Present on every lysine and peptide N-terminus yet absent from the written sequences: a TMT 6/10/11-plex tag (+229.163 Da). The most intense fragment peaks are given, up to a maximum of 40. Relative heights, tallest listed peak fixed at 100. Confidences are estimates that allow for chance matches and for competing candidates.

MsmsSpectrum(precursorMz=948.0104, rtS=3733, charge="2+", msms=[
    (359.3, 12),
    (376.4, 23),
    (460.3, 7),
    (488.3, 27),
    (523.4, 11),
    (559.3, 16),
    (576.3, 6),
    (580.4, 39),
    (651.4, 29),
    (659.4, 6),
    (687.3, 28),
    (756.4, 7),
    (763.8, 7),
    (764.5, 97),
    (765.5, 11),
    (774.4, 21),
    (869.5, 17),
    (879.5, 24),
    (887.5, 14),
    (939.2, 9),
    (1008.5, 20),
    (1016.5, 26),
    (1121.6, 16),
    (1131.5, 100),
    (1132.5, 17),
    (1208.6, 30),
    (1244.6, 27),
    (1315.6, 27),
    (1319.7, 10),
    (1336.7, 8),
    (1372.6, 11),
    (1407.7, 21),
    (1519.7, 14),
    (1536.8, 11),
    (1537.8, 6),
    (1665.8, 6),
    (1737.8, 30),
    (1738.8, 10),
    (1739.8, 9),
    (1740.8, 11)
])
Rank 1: EEAQSLEDLAGFK [99%]
Modified residues: only the fixed ones
Formula: C78[13C]8H137N17[15N]2O28
Share of listed intensity explained: 90%
Bonds covered: 12 of 12
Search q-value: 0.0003
Observed mass: 1894.006 Da
Assignments: [(376.4, "y1"), (523.4, "y2"), (580.4, "y3"), (651.4, "y4"), (764.5, "y5"), (879.5, "y6"), (1008.5, "y7"), (1121.6, "y8"), (1208.6, "y9"), (1336.7, "y10"), (1407.7, "y11"), (1536.8, "y12"), (488.3, "b2"), (559.3, "b3"), (687.3, "b4"), (774.4, "b5"), (887.5, "b6"), (1016.5, "b7"), (1131.5, "b8"), (1244.6, "b9"), (1315.6, "b10"), (1372.6, "b11"), (1519.7, "b12"), (1319.7, "y10-NH3"), (756.4, "b5-H2O"), (869.5, "b6-H2O"), (460.3, "a2"), (659.4, "a4"), (359.3, "b1 or y1-NH3"), (939.2, "precursor-H2O²⁺"), (765.5, "y5 13C"), (1132.5, "b8 13C"), (1537.8, "y12 13C")]

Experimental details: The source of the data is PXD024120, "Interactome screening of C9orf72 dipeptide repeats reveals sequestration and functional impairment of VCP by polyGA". The sample derives from Homo sapiens. Sample details: strain: HEK293T; material: cells; extract: streptavidin pull-down of biotinylated proteins; mixed conditions: BioID2 alone, BioID2-polyGP, -polyGA, -polyPA, -polyGR, -polyPR, pools. The proteins had been digested by trypsin. Instrument: Orbitrap Fusion Lumos, CID. Expect fragment mass errors of up to 0.5 m/z.